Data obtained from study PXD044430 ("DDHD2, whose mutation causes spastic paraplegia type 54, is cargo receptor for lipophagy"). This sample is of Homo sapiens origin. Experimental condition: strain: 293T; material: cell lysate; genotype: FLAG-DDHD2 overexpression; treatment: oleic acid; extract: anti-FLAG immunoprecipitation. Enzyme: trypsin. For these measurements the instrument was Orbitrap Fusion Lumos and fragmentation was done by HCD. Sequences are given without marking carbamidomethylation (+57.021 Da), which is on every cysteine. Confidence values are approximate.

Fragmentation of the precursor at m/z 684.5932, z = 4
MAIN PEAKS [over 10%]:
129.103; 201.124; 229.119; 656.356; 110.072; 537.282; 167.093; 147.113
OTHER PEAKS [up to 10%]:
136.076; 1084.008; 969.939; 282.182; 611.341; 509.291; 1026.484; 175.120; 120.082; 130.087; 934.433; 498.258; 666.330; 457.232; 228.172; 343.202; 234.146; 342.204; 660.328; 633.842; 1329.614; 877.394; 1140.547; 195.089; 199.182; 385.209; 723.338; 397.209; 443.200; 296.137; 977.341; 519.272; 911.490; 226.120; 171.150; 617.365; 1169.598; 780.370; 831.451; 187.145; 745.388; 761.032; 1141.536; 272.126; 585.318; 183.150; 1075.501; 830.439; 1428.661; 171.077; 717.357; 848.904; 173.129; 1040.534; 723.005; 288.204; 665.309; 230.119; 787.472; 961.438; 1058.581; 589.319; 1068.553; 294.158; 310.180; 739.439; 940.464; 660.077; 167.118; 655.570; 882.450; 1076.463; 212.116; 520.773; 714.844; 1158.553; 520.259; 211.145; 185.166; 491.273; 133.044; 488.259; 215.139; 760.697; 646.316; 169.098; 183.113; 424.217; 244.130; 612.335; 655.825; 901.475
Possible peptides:
- VKDLLDIANGHMVCEEGDKLTYSK | 99%
Mods: only the fixed ones | Monoisotopic mass: 2734.3306 Da | Cleavages seen: 21 of 23 | Source protein: Probable C-mannosyltransferase DPY19L4 (DPY19L4, Q7Z388) | Protein positions: 659-682 | Measured neutral mass: 2734.344 Da
Peak annotations: 129.103 -> y1-H2O, 110.072 -> immonium H, 147.113 -> y1, 136.076 -> immonium Y, 1084.008 -> y19^2+, 969.939 -> y17^2+, 611.341 -> y5, 1026.484 -> y18^2+, 130.087 -> y1-NH3, 934.433 -> y16^2+, 498.258 -> y4, 457.232 -> int(DLLD), 228.172 -> b2, 343.202 -> b3, 234.146 -> y2, 342.204 -> int(DLL), 1329.614 -> y11, 877.394 -> y15^2+, 1140.547 -> y20^2+, 723.338 -> y19^3+ iso1, 397.209 -> y3, 911.490 -> y8, 1169.598 -> y10, 780.370 -> y13^2+, 761.032 -> y20^3+ iso1, 1075.501 -> y19-NH3^2+, 1428.661 -> y12, 848.904 -> y14^2+, 1040.534 -> y9, 723.005 -> y19^3+, 665.309 -> y11^2+, 961.438 -> y17-NH3^2+, 739.439 -> y6, 520.773 -> y9^2+, 714.844 -> y12^2+, 211.145 -> b2-NH3, 133.044 -> immonium C(cam), 760.697 -> y20^3+